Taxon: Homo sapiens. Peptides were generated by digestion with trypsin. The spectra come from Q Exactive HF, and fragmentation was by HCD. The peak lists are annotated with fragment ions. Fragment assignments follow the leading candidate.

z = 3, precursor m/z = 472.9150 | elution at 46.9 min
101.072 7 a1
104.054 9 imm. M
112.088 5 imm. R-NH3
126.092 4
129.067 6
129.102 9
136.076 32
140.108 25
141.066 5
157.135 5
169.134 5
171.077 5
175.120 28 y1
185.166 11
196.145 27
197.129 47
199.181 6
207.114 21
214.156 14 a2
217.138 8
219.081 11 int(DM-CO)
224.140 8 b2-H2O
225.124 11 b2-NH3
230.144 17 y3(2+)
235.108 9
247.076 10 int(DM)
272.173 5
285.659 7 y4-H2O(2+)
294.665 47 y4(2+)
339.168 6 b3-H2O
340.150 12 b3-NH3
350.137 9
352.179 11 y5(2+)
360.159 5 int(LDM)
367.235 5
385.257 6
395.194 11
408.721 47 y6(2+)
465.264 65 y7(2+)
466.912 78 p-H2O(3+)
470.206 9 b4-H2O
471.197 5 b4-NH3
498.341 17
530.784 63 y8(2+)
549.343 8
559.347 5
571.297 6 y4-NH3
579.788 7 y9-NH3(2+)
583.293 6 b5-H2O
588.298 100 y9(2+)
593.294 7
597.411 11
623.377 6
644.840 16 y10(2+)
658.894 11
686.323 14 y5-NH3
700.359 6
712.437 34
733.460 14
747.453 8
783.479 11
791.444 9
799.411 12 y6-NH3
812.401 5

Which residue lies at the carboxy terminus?
R, that is, arginine.

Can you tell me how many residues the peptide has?
Length: 11 residues.

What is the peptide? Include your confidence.
QLDMILDEQRR
Estimated probability: 0.99

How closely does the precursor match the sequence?
theoretical_mz=472.9136; error=+2.9 ppm.

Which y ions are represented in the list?
y1, y3, y4, y5, y6, y7, y8, y9 and y10.

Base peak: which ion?
Assignment for m/z 588.298: y9(2+), i.e. the last 9 residues (DMILDEQRR), charge 2+.